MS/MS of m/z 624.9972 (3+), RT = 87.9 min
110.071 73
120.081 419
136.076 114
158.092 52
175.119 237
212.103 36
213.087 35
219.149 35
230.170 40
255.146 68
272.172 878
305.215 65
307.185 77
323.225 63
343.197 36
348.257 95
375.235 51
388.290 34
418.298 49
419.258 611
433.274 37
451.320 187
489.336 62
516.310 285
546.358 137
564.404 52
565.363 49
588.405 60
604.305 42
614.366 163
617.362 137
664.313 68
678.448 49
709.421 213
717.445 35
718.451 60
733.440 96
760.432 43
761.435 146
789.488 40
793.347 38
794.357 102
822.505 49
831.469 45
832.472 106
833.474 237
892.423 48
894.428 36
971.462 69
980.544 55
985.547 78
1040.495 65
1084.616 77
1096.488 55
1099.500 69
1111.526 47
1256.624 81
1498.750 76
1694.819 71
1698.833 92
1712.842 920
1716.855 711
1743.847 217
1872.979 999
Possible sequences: unidentified
Measured neutral mass: 1871.970 Da

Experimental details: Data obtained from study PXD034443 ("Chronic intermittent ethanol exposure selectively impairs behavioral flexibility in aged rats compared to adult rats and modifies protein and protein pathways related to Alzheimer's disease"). The analysed material came from Rattus norvegicus. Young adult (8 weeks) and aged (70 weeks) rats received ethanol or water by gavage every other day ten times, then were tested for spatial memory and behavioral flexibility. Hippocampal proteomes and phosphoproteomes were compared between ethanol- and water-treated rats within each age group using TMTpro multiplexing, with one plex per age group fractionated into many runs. Conditions of this sample: material: hippocampus; time: aged (70 weeks old at start); tmt mix: ethanol gavage and water gavage rats; fraction: 1. Cleaved with trypsin. What were the spectra measured on? Q Exactive HF.